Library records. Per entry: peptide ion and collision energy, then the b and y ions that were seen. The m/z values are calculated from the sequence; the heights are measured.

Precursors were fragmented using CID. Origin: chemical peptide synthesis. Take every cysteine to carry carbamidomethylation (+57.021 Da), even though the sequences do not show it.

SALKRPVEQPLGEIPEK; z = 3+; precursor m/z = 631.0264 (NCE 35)
peak_mz 272.160 RelativeIntensity 5.0 label b3
peak_mz 276.155 RelativeIntensity 4.0 label y2
peak_mz 327.208 RelativeIntensity 1.0 label b6^2+
peak_mz 373.208 RelativeIntensity 60.0 label y3
peak_mz 376.742 RelativeIntensity 1.0 label b7^2+
peak_mz 393.224 RelativeIntensity 1.0 label y7^2+
peak_mz 400.255 RelativeIntensity 2.0 label b4
peak_mz 441.750 RelativeIntensity 46.0 label y8^2+
peak_mz 486.292 RelativeIntensity 46.0 label y4
peak_mz 505.293 RelativeIntensity 41.0 label b9^2+
peak_mz 553.819 RelativeIntensity 15.0 label b10^2+
peak_mz 556.357 RelativeIntensity 10.0 label b5
peak_mz 570.301 RelativeIntensity 1.0 label y10^2+
peak_mz 610.362 RelativeIntensity 42.0 label b11^2+
peak_mz 615.335 RelativeIntensity 9.0 label y5
peak_mz 619.835 RelativeIntensity 12.0 label y11^2+
peak_mz 638.872 RelativeIntensity 4.0 label b12^2+
peak_mz 653.409 RelativeIntensity 2.0 label b6
peak_mz 668.361 RelativeIntensity 4.0 label y12^2+
peak_mz 672.356 RelativeIntensity 58.0 label y6
peak_mz 703.394 RelativeIntensity 89.0 label b13^2+
peak_mz 746.412 RelativeIntensity 42.0 label y13^2+
peak_mz 752.478 RelativeIntensity 14.0 label b7
peak_mz 759.936 RelativeIntensity 90.0 label b14^2+
peak_mz 785.440 RelativeIntensity 21.0 label y7
peak_mz 808.462 RelativeIntensity 5.0 label b15^2+
peak_mz 810.459 RelativeIntensity 67.0 label y14^2+
peak_mz 867.001 RelativeIntensity 43.0 label y15^2+
peak_mz 872.983 RelativeIntensity 21.0 label b16^2+
peak_mz 881.520 RelativeIntensity 22.0 label b8
peak_mz 882.493 RelativeIntensity 100.0 label y8
peak_mz 902.520 RelativeIntensity 1.0 label y16^2+
peak_mz 1009.579 RelativeIntensity 36.0 label b9
peak_mz 1010.552 RelativeIntensity 19.0 label y9
peak_mz 1139.594 RelativeIntensity 1.0 label y10

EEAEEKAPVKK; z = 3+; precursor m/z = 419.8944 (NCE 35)
peak_mz 236.168 RelativeIntensity 60.0 label y4^2+
peak_mz 335.734 RelativeIntensity 60.0 label y6^2+
peak_mz 400.255 RelativeIntensity 100.0 label y7^2+
peak_mz 464.777 RelativeIntensity 20.0 label y8^2+
peak_mz 471.329 RelativeIntensity 60.0 label y4
peak_mz 500.295 RelativeIntensity 60.0 label y9^2+
peak_mz 564.817 RelativeIntensity 20.0 label y10^2+

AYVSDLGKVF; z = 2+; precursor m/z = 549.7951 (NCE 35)
peak_mz 166.086 RelativeIntensity 25.0 label y1
peak_mz 235.108 RelativeIntensity 21.0 label b2
peak_mz 265.155 RelativeIntensity 14.0 label y2
peak_mz 334.176 RelativeIntensity 14.0 label b3
peak_mz 393.250 RelativeIntensity 6.0 label y3
peak_mz 417.721 RelativeIntensity 7.0 label b8^2+
peak_mz 421.208 RelativeIntensity 6.0 label b4
peak_mz 432.745 RelativeIntensity 9.0 label y8^2+
peak_mz 450.271 RelativeIntensity 25.0 label y4
peak_mz 467.256 RelativeIntensity 21.0 label b9^2+
peak_mz 514.277 RelativeIntensity 4.0 label y9^2+
peak_mz 536.235 RelativeIntensity 9.0 label b5
peak_mz 563.355 RelativeIntensity 9.0 label y5
peak_mz 649.319 RelativeIntensity 18.0 label b6
peak_mz 678.382 RelativeIntensity 14.0 label y6
peak_mz 706.341 RelativeIntensity 6.0 label b7
peak_mz 765.414 RelativeIntensity 41.0 label y7
peak_mz 834.436 RelativeIntensity 35.0 label b8
peak_mz 864.483 RelativeIntensity 28.0 label y8
peak_mz 933.504 RelativeIntensity 100.0 label b9

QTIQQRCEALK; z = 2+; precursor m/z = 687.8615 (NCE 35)
peak_mz 260.197 RelativeIntensity 28.6 label y2
peak_mz 331.234 RelativeIntensity 42.8 label y3
peak_mz 516.766 RelativeIntensity 14.3 label y8^2+
peak_mz 558.267 RelativeIntensity 57.1 label b9^2+
peak_mz 573.308 RelativeIntensity 57.1 label y9^2+
peak_mz 614.809 RelativeIntensity 57.1 label b10^2+
peak_mz 620.307 RelativeIntensity 28.6 label y5
peak_mz 623.832 RelativeIntensity 28.6 label y10^2+
peak_mz 776.408 RelativeIntensity 28.6 label y6
peak_mz 904.467 RelativeIntensity 28.6 label y7
peak_mz 1032.526 RelativeIntensity 42.8 label y8
peak_mz 1044.489 RelativeIntensity 57.1 label b8
peak_mz 1115.526 RelativeIntensity 57.1 label b9
peak_mz 1228.610 RelativeIntensity 100.0 label b10

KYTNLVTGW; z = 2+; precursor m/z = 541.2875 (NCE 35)
peak_mz 205.097 RelativeIntensity 40.0 label y1
peak_mz 262.119 RelativeIntensity 36.0 label y2
peak_mz 292.166 RelativeIntensity 5.0 label b2
peak_mz 363.166 RelativeIntensity 68.0 label y3
peak_mz 393.213 RelativeIntensity 6.0 label b3
peak_mz 439.243 RelativeIntensity 2.0 label b8^2+
peak_mz 462.235 RelativeIntensity 38.0 label y4
peak_mz 507.256 RelativeIntensity 7.0 label b4
peak_mz 575.319 RelativeIntensity 9.0 label y5
peak_mz 620.340 RelativeIntensity 42.0 label b5
peak_mz 689.362 RelativeIntensity 6.0 label y6
peak_mz 719.409 RelativeIntensity 100.0 label b6
peak_mz 790.409 RelativeIntensity 5.0 label y7
peak_mz 820.456 RelativeIntensity 49.0 label b7
peak_mz 877.478 RelativeIntensity 37.0 label b8

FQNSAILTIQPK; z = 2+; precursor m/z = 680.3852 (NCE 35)
peak_mz 244.166 RelativeIntensity 22.0 label y2
peak_mz 276.134 RelativeIntensity 39.0 label b2
peak_mz 372.224 RelativeIntensity 31.0 label y3
peak_mz 390.177 RelativeIntensity 6.0 label b3
peak_mz 477.209 RelativeIntensity 10.0 label b4
peak_mz 485.308 RelativeIntensity 20.0 label y4
peak_mz 542.822 RelativeIntensity 2.0 label y10^2+
peak_mz 548.246 RelativeIntensity 23.0 label b5
peak_mz 586.356 RelativeIntensity 70.0 label y5
peak_mz 661.330 RelativeIntensity 29.0 label b6
peak_mz 699.440 RelativeIntensity 93.0 label y6
peak_mz 774.414 RelativeIntensity 21.0 label b7
peak_mz 812.524 RelativeIntensity 75.0 label y7
peak_mz 875.462 RelativeIntensity 9.0 label b8
peak_mz 883.561 RelativeIntensity 30.0 label y8
peak_mz 970.593 RelativeIntensity 48.0 label y9
peak_mz 988.546 RelativeIntensity 18.0 label b9
peak_mz 1084.636 RelativeIntensity 100.0 label y10
peak_mz 1116.605 RelativeIntensity 25.0 label b10
peak_mz 1212.695 RelativeIntensity 1.0 label y11
peak_mz 1213.658 RelativeIntensity 3.0 label b11

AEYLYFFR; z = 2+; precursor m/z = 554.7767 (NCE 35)
peak_mz 175.119 RelativeIntensity 2.0 label y1
peak_mz 201.087 RelativeIntensity 26.0 label b2
peak_mz 322.187 RelativeIntensity 16.0 label y2
peak_mz 364.150 RelativeIntensity 38.0 label b3
peak_mz 373.205 RelativeIntensity 1.0 label y5^2+
peak_mz 454.737 RelativeIntensity 47.0 label y6^2+
peak_mz 469.256 RelativeIntensity 49.0 label y3
peak_mz 477.234 RelativeIntensity 43.0 label b4
peak_mz 519.258 RelativeIntensity 4.0 label y7^2+
peak_mz 632.319 RelativeIntensity 100.0 label y4
peak_mz 640.298 RelativeIntensity 27.0 label b5
peak_mz 745.403 RelativeIntensity 38.0 label y5
peak_mz 787.366 RelativeIntensity 11.0 label b6
peak_mz 908.466 RelativeIntensity 83.0 label y6
peak_mz 934.435 RelativeIntensity 5.0 label b7

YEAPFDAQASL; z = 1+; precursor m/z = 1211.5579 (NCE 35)
peak_mz 364.150 RelativeIntensity 2.0 label b3
peak_mz 418.230 RelativeIntensity 2.0 label y4
peak_mz 489.267 RelativeIntensity 2.0 label y5
peak_mz 604.294 RelativeIntensity 3.0 label y6
peak_mz 608.271 RelativeIntensity 4.0 label b5
peak_mz 723.298 RelativeIntensity 16.0 label b6
peak_mz 794.336 RelativeIntensity 25.0 label b7
peak_mz 848.415 RelativeIntensity 100.0 label y8
peak_mz 919.452 RelativeIntensity 59.0 label y9
peak_mz 922.394 RelativeIntensity 48.0 label b8
peak_mz 993.431 RelativeIntensity 84.0 label b9
peak_mz 1080.463 RelativeIntensity 53.0 label b10

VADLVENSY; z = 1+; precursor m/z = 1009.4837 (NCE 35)
peak_mz 286.140 RelativeIntensity 2.2 label b3
peak_mz 383.156 RelativeIntensity 3.3 label y3
peak_mz 399.224 RelativeIntensity 25.3 label b4
peak_mz 498.292 RelativeIntensity 56.1 label b5
peak_mz 512.199 RelativeIntensity 15.4 label y4
peak_mz 611.267 RelativeIntensity 17.6 label y5
peak_mz 627.335 RelativeIntensity 54.9 label b6
peak_mz 724.351 RelativeIntensity 58.3 label y6
peak_mz 741.378 RelativeIntensity 51.7 label b7
peak_mz 828.410 RelativeIntensity 100.0 label b8
peak_mz 839.378 RelativeIntensity 11.0 label y7

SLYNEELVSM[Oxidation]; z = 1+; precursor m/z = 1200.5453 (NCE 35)
peak_mz 465.238 RelativeIntensity 5.0 label y4
peak_mz 478.230 RelativeIntensity 2.0 label b4
peak_mz 594.280 RelativeIntensity 4.0 label y5
peak_mz 607.272 RelativeIntensity 6.0 label b5
peak_mz 723.323 RelativeIntensity 2.0 label y6
peak_mz 736.315 RelativeIntensity 7.0 label b6
peak_mz 837.366 RelativeIntensity 4.0 label y7
peak_mz 849.399 RelativeIntensity 29.0 label b7
peak_mz 948.467 RelativeIntensity 100.0 label b8
peak_mz 1000.429 RelativeIntensity 13.0 label y8
peak_mz 1035.499 RelativeIntensity 28.0 label b9

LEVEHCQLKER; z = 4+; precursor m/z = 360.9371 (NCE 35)
peak_mz 216.632 RelativeIntensity 1.3 label y3^2+
peak_mz 243.134 RelativeIntensity 10.7 label b2
peak_mz 304.162 RelativeIntensity 1.3 label y2
peak_mz 324.168 RelativeIntensity 5.3 label y7^3+
peak_mz 342.202 RelativeIntensity 1.3 label b3
peak_mz 400.205 RelativeIntensity 100.0 label y9^3+
peak_mz 417.219 RelativeIntensity 9.3 label y6^2+
peak_mz 432.257 RelativeIntensity 1.3 label y3
peak_mz 443.219 RelativeIntensity 66.7 label y10^3+
peak_mz 485.748 RelativeIntensity 13.3 label y7^2+
peak_mz 550.269 RelativeIntensity 8.0 label y8^2+